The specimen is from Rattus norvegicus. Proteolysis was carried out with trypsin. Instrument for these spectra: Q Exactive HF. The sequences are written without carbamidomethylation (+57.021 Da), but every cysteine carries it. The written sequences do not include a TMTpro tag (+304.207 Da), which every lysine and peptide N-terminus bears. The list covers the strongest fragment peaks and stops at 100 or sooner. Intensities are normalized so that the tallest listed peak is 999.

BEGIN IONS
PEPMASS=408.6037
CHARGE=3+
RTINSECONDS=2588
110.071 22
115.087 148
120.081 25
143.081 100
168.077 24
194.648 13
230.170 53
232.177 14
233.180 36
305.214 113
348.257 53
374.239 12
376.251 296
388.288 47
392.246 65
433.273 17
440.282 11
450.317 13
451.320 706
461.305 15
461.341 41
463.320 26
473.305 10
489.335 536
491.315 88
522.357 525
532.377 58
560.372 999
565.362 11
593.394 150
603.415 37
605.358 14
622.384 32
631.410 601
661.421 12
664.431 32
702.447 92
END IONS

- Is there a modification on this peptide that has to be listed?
  No modification to report.

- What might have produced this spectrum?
  ALAAAAK (confidence 99%)

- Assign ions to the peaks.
  560.372 = b3, 451.320 = y1, 631.410 = b4, 489.335 = b2, 522.357 = y2, 376.251 = b1, 593.394 = y3, 115.087 = int. AA-CO, 305.214 = intact tag, 143.081 = int. AA, 702.447 = b5, 532.377 = a3, 348.257 = a1, 461.341 = a2, 603.415 = a4, 664.431 = y4